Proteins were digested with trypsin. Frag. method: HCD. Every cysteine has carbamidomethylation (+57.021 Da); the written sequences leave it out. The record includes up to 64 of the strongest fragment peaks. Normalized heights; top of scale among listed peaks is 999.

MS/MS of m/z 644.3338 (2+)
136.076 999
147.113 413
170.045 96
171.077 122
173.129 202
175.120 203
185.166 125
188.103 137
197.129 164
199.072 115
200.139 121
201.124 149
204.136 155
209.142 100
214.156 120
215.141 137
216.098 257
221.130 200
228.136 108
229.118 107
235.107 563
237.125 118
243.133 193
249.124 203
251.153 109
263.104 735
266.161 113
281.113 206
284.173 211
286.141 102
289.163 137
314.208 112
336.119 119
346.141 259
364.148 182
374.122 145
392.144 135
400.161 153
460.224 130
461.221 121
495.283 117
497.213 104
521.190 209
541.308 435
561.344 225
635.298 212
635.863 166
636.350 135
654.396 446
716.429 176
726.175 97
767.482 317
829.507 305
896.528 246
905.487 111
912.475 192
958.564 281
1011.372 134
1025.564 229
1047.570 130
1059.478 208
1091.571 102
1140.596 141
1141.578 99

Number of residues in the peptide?
The peptide has 11 residues.

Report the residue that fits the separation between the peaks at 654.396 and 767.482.
The residue matching the gap of 113.086 is leucine or isoleucine (L/I), residue mass 113.084.

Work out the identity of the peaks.
147.11 y1 +K | 284.17 y2 +H | 541.31 y5 +GSL | 654.40 y6 +L | 767.48 y7 +L | 896.53 y8 +E | 1025.56 y9 +E | 1140.60 y10 +D | 263.10 b2 +FD | 392.14 b3 +E | 521.19 b4 +E | 266.16 y2-H2O | 235.11 a2 | 364.15 a3 | 374.12 DEE internal

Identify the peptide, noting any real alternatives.
* FDEELLGSLHK, almost certain, 99%

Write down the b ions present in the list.
b2, b3 and b4.

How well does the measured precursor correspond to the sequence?
The mass error is +1.8 ppm, as the calculated m/z is 644.3326.